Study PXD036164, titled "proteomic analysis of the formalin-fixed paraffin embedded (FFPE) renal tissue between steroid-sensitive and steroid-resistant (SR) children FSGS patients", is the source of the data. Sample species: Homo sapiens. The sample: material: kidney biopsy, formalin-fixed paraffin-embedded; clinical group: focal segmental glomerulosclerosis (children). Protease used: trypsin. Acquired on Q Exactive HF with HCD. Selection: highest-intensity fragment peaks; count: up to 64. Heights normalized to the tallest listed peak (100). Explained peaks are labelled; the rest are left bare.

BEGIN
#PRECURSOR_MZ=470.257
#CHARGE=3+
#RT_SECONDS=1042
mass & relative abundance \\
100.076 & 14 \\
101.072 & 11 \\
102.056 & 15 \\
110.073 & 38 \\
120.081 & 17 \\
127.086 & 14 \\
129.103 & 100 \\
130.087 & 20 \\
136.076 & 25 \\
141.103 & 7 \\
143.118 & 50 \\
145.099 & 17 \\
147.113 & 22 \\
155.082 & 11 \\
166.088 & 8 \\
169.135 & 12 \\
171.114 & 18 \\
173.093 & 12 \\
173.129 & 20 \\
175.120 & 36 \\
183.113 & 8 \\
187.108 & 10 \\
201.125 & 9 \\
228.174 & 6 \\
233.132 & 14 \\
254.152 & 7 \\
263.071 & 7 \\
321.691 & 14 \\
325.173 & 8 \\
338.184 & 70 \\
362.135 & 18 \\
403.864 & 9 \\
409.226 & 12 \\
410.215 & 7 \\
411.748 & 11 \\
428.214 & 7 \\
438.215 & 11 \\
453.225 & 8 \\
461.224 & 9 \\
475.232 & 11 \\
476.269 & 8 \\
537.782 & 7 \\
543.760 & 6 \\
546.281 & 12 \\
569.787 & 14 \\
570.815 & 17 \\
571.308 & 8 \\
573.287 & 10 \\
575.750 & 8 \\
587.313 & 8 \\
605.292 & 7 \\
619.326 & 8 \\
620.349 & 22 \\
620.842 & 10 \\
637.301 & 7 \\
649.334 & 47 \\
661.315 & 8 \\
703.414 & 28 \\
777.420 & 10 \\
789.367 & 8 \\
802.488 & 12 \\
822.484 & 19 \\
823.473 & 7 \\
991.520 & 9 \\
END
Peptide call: no peptide assigned